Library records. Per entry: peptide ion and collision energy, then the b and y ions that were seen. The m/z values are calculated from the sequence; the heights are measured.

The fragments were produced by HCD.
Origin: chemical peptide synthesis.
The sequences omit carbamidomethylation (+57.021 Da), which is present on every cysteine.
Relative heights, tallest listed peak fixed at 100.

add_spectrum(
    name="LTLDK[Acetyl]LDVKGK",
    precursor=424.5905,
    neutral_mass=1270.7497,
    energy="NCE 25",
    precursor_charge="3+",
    data=[(147.113, 1, "y_1"), (204.134, 7, "y_2"), (215.139, 23, "b_2"), (216.152, 5, "y_4^2"), (332.229, 5, "y_3"), (415.261, 14, "y_7^2"), (431.298, 7, "y_4"), (472.774, 30, "y_8^2"), (529.316, 100, "y_9^2"), (546.325, 13, "y_5"), (579.840, 66, "y_10^2"), (613.356, 2, "b_5"), (659.409, 12, "y_6"), (829.514, 6, "y_7"), (944.541, 13, "y_8")]
)

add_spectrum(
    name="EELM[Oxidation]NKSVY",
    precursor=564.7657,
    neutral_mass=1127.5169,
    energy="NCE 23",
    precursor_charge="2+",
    data=[(182.081, 100, "y_1"), (259.092, 11, "b_2"), (281.150, 11, "y_2"), (368.182, 1, "y_3"), (372.177, 4, "b_3"), (379.181, 2, "y_6^2"), (424.695, 7, "b_7^2"), (435.723, 14, "y_7^2"), (474.229, 11, "b_8^2"), (496.277, 2, "y_4"), (519.212, 2, "b_4"), (610.320, 10, "y_5"), (757.355, 8, "y_6"), (761.350, 2, "b_6"), (848.382, 10, "b_7"), (870.439, 10, "y_7"), (947.450, 28, "b_8")]
)

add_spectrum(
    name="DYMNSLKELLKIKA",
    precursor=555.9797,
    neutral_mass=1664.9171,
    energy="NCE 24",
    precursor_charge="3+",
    data=[(218.150, 2, "y_2"), (279.098, 25, "b_2"), (286.710, 1, "y_5^2"), (331.234, 2, "y_3"), (343.252, 4, "y_6^2"), (410.138, 3, "b_3"), (459.329, 5, "y_4"), (471.821, 2, "y_8^2"), (491.221, 2, "b_8^2"), (528.363, 3, "y_9^2"), (547.763, 1, "b_9^2"), (571.879, 11, "y_10^2"), (572.413, 8, "y_5"), (628.900, 35, "y_11^2"), (694.421, 100, "y_12^2"), (775.952, 3, "y_13^2"), (788.942, 6, "b_13^2"), (814.540, 1, "y_7"), (981.435, 3, "b_8")]
)

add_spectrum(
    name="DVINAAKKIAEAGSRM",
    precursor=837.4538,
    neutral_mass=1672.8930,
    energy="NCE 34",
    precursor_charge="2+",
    data=[(150.058, 6, "y_1"), (215.103, 52, "b_2"), (328.187, 30, "b_3"), (442.230, 21, "b_4"), (450.213, 9, "y_4"), (481.758, 3, "y_9^2"), (513.267, 36, "b_5"), (521.250, 42, "y_5"), (545.805, 9, "y_10^2"), (581.324, 12, "y_11^2"), (584.304, 9, "b_6"), (616.843, 9, "y_12^2"), (650.293, 21, "y_6"), (673.864, 42, "y_13^2"), (721.330, 67, "y_7"), (730.406, 48, "y_14^2"), (762.928, 6, "b_15^2"), (779.940, 24, "y_15^2"), (834.414, 85, "y_8"), (840.494, 15, "b_8"), (953.578, 12, "b_9"), (962.509, 100, "y_9"), (1024.615, 3, "b_10"), (1090.604, 58, "y_10"), (1153.658, 6, "b_11"), (1161.641, 55, "y_11"), (1232.678, 24, "y_12"), (1346.721, 27, "y_13"), (1459.805, 6, "y_14")]
)

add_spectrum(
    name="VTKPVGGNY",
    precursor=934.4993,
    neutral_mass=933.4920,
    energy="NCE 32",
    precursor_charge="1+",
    data=[(201.123, 2, "b_2"), (296.124, 4, "y_2"), (329.218, 3, "b_3"), (410.167, 6, "y_4"), (426.271, 5, "b_4"), (509.235, 4, "y_5"), (525.340, 6, "b_5"), (582.361, 3, "b_6"), (606.288, 100, "y_6"), (639.382, 2, "b_7"), (734.383, 21, "y_7"), (753.425, 4, "b_8"), (835.431, 5, "y_8")]
)

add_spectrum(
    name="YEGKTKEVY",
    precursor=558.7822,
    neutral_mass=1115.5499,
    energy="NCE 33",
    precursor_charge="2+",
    data=[(182.081, 82, "y_1"), (281.150, 32, "y_2"), (293.113, 75, "b_2"), (412.729, 30, "y_7^2"), (418.711, 16, "b_7^2"), (468.245, 55, "b_8^2"), (477.251, 31, "y_8^2"), (538.287, 18, "y_4"), (579.277, 19, "b_5"), (639.335, 34, "y_5"), (824.451, 100, "y_7"), (836.415, 33, "b_7"), (935.483, 36, "b_8"), (953.494, 30, "y_8")]
)

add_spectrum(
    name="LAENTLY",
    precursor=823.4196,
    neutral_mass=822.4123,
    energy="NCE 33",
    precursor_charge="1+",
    data=[(182.081, 9, "y_1"), (185.128, 91, "b_2"), (295.165, 33, "y_2"), (314.171, 63, "b_3"), (428.214, 37, "b_4"), (529.262, 100, "b_5"), (642.346, 14, "b_6")]
)

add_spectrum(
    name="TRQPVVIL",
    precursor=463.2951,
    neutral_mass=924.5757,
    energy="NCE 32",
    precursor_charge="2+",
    data=[(132.102, 14, "y_1"), (242.137, 3, "b_4^2"), (245.186, 17, "y_2"), (258.156, 3, "b_2"), (291.672, 7, "b_5^2"), (341.206, 3, "b_6^2"), (386.215, 12, "b_3"), (582.336, 34, "b_5"), (681.404, 100, "b_6"), (794.488, 17, "b_7")]
)

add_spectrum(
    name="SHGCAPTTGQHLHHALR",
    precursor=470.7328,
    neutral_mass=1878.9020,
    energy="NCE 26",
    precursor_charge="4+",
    data=[(225.098, 31, "b_2"), (248.653, 13, "y_4^2"), (257.097, 3, "b_5^2"), (282.120, 2, "b_3"), (288.203, 2, "y_2"), (305.624, 16, "b_6^2"), (317.183, 5, "y_5^2"), (356.148, 13, "b_7^2"), (356.865, 5, "y_9^3"), (359.240, 8, "y_3"), (373.725, 5, "y_6^2"), (390.548, 16, "y_10^3"), (442.150, 13, "b_4"), (442.254, 10, "y_7^2"), (456.581, 44, "y_12^3"), (480.260, 7, "y_13^3"), (496.299, 10, "y_4"), (506.283, 5, "y_8^2"), (513.187, 64, "b_5"), (534.794, 61, "y_9^2"), (552.611, 3, "y_15^3"), (585.318, 100, "y_10^2"), (633.358, 11, "y_5"), (635.842, 56, "y_11^2"), (684.368, 46, "y_12^2"), (692.812, 5, "b_13^2"), (711.288, 7, "b_7"), (719.887, 7, "y_13^2"), (746.442, 3, "y_6")]
)

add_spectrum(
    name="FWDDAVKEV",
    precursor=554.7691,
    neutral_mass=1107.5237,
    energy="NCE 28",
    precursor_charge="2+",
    data=[(118.086, 8, "y_1"), (334.155, 46, "b_2"), (375.224, 44, "y_3"), (449.182, 9, "b_3"), (474.292, 10, "y_4"), (481.235, 8, "y_8^2"), (496.230, 5, "b_8^2"), (564.209, 5, "b_4"), (635.246, 7, "b_5"), (660.356, 16, "y_6"), (734.314, 6, "b_6"), (775.383, 100, "y_7"), (961.463, 29, "y_8"), (991.452, 10, "b_8")]
)

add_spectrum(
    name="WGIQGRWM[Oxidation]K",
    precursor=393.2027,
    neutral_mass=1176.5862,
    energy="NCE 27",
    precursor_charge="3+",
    data=[(147.113, 14, "y_1"), (244.108, 4, "b_2"), (294.148, 3, "y_2"), (347.179, 5, "y_5^2"), (349.690, 3, "b_6^2"), (357.192, 4, "b_3"), (411.208, 30, "y_6^2"), (467.750, 15, "y_7^2"), (480.228, 3, "y_3"), (485.251, 2, "b_4"), (496.261, 100, "y_8^2"), (516.248, 1, "b_8^2"), (636.329, 2, "y_4"), (693.350, 27, "y_5"), (698.373, 4, "b_6"), (821.409, 34, "y_6")]
)

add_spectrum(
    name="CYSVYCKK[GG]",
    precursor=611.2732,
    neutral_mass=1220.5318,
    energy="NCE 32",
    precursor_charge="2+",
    data=[(324.101, 28, "b_2"), (389.251, 22, "y_2"), (406.210, 2, "y_5^2"), (411.133, 23, "b_3"), (510.202, 3, "b_4"), (531.258, 3, "y_7^2"), (549.281, 32, "y_3"), (712.345, 66, "y_4"), (811.413, 26, "y_5"), (898.445, 100, "y_6"), (1061.508, 10, "y_7")]
)